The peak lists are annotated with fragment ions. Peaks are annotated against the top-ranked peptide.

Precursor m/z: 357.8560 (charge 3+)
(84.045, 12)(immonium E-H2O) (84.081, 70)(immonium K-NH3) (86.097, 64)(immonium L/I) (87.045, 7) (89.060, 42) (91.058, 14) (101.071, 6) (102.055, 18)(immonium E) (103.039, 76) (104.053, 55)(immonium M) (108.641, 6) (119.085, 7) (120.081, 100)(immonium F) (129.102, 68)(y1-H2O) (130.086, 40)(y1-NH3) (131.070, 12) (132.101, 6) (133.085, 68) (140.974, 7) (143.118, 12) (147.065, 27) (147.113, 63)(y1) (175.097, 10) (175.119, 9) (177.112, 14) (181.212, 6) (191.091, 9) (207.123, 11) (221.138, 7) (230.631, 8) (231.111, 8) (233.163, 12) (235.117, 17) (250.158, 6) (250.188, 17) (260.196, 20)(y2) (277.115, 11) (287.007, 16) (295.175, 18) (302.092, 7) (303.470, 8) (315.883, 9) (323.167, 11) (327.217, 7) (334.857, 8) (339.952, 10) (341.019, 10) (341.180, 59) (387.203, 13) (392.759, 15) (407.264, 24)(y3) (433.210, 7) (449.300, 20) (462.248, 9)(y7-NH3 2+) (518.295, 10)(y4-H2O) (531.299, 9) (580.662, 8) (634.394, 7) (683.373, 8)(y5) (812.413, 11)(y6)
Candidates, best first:
* MKEFEFLK [99%]
PTMs: none
Monoisotopic mass: 1070.5471 Da
Share of listed intensity explained: 46%
From protein: 8-amino-7-ketopelargonate synthase (BATR1942_06300, A0ABM5LWI7)
Order not fixed by the main ion series: M1-K2, F4-E5

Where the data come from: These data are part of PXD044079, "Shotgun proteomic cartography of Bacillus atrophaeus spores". The sample analysed here came from Bacillus atrophaeus ATCC 9372. Sample conditions: strain: ATCC 9372; material: spores; extract: SDS-PAGE single band, trypsin digest. The proteins had been digested by trypsin. These spectra were measured on Q Exactive HF.